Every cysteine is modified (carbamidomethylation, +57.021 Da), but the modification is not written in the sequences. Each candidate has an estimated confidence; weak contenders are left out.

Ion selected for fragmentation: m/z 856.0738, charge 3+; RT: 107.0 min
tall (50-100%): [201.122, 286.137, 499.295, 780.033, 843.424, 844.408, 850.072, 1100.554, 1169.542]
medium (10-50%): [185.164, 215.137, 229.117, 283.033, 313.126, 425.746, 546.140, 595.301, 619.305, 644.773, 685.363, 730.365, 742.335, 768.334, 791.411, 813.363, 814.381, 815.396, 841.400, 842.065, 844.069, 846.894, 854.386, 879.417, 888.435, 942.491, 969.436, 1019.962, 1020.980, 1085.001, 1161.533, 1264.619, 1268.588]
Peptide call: VEGLETYDLSALHSAVSAGEPLNR with a calcium ion in place of two protons (+37.947 Da) (unlocalised)
Reliability: 40%
Other contenders: none
Assigned peaks: 201.122 -> a2; 229.117 -> b2; 286.137 -> b3; 499.295 -> y4; 619.305 -> y12^2; 685.363 -> y6; 768.334 -> b14-H2O^2; 780.033 -> y22^3; 843.424 -> y8; 850.072 -> precursor-H2O^3; 942.491 -> y9; 969.436 -> y18^2; 1019.962 -> y19^2; 1100.554 -> y11; 1169.542 -> y22^2

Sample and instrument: The sample material stems from Bacillus atrophaeus ATCC 9372. Experimental condition: strain: ATCC 9372; material: spores; extract: SDS-PAGE single band, trypsin digest. Proteins were subjected to digestion with trypsin. Instrument for these spectra: Q Exactive HF.